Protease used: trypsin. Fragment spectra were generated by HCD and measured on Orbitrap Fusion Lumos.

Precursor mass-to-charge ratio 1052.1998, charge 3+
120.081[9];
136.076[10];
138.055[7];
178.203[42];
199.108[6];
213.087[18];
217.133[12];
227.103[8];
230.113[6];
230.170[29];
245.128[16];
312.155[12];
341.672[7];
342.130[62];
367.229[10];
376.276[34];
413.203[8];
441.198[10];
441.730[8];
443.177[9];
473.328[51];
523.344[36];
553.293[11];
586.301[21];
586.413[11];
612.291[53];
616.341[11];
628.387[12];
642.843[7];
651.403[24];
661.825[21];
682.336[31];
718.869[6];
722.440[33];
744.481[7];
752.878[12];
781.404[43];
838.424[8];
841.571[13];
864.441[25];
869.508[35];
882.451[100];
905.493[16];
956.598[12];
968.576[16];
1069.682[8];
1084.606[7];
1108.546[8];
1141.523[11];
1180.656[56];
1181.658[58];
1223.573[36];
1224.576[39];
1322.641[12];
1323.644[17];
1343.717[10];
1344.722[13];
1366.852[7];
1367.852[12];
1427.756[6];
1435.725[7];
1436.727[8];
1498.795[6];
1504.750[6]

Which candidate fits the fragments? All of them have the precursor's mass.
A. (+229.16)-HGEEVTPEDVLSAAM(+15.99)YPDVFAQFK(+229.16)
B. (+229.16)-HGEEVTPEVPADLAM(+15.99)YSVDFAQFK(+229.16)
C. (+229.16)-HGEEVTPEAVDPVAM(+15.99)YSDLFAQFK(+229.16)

Option A.

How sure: 99%
Peak labels: b6 = 882.451; PED internal = 342.130; y8 M+1 = 1181.658; y8 = 1180.656; b9++ = 612.291; b5 = 781.404; b9 M+1 = 1224.576; b9 = 1223.573; y2 = 523.344; y5 = 869.508; y1 = 376.276; y4 = 722.440; b4 = 682.336; whole tag = 230.170; b6-H2O = 864.441; y3 = 651.403; b10++ = 661.825; PD internal = 213.087; b10 M+1 = 1323.644; y6 = 968.576; y9 M+1 = 1344.722; b10 = 1322.641; PDV internal = 312.155; b12-H2O++ = 752.878; b3 = 553.293; y9 = 1343.717; PEDV internal = 441.198; b1 = 367.229; Imm-Y = 136.076; TPED internal = 443.177; Imm-F = 120.081; b11 M+1 = 1436.727; b6++ = 441.730; PE internal = 227.103; b8 = 1108.546; b4++ = 341.672; b11 = 1435.725; SAA internal = 230.113; b12-H2O = 1504.750; TP internal = 199.108